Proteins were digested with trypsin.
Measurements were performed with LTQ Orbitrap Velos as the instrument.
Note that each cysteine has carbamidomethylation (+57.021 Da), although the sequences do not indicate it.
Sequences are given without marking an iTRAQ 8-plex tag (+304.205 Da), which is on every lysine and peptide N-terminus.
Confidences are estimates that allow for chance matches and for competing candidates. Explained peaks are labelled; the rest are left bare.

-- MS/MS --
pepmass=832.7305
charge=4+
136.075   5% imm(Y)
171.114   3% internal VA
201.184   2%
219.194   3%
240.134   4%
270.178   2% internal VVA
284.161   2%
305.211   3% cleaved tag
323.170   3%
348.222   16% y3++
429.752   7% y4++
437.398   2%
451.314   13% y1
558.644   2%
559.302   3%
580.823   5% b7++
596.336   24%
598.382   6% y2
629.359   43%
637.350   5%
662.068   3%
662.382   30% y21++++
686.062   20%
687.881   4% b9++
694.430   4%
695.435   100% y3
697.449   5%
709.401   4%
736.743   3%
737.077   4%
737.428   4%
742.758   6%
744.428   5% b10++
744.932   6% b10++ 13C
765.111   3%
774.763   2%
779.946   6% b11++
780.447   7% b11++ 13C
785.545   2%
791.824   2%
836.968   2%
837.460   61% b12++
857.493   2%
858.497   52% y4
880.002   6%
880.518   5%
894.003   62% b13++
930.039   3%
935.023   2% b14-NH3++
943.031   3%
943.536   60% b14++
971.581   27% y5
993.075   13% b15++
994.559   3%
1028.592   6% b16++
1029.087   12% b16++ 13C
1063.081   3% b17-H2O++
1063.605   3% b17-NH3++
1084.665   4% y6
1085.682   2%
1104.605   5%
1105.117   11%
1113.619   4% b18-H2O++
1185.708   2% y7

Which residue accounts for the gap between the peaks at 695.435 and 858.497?
For a gap of 163.062, the match is tyrosine (Y), with residue mass 163.063.

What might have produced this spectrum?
{"TYLVNHQITLADIVVASTLLYPFK": 0.99}